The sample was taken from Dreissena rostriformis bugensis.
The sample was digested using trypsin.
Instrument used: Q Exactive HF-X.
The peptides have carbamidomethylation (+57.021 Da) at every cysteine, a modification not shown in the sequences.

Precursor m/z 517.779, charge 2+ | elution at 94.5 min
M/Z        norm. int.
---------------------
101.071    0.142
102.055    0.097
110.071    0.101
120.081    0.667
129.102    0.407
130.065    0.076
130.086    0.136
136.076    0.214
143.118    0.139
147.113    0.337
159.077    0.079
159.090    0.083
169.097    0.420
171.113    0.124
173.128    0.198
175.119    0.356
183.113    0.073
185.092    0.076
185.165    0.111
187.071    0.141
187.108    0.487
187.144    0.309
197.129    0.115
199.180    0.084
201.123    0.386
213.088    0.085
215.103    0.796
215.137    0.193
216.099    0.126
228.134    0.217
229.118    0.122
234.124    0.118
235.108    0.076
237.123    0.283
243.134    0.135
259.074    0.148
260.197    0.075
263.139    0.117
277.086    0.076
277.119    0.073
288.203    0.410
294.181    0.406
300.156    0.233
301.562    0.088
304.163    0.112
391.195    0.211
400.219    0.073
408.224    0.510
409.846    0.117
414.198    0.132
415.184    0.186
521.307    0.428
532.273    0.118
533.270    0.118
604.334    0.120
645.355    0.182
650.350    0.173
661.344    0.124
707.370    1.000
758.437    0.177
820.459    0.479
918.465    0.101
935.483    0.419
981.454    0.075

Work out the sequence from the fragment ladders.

Taking the precursor at m/z 517.779 with its charge of 2+, we get a neutral mass of 1033.543 Da.

y series | from C-terminus | start H2O + H+ (19.018):
y1 147.113: +128.095 = K
y2 294.181: +147.068 = F
y3 408.224: +114.043 = N
y4 521.307: +113.083 = L/I
y5 650.350: +129.043 = E
y6 707.370: +57.020 = G
y7 820.459: +113.089 = L/I
y8 935.483: +115.024 = D
Beyond the last y ion, up to the whole peptide (MH+): 99.07 = V

Match: VDLGEINFK, calculated mass 1033.544 Da. The mass differences alone cannot distinguish L from I.

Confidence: secure
Assignments: 102.055 is Imm-E, 120.081 is Imm-F, 129.102 is y1-H2O, 130.086 is y1-NH3, 143.118 is internal-LG-CO, 147.113 is y1, 159.077 is internal-GE-CO, 171.113 is internal-LG, 187.071 is internal-GE, 187.108 is a2, 201.123 is internal-DL-CO, 215.103 is b2, 215.137 is internal-EI-CO, 228.134 is internal-IN, 229.118 is internal-DL, 243.134 is internal-EI, 294.181 is y2, 300.156 is internal-LGE, 391.195 is y3-NH3, 408.224 is y3, 414.198 is internal-GEIN, 415.184 is internal-DLGE, 521.307 is y4, 650.350 is y5, 707.370 is y6, 820.459 is y7, 935.483 is y8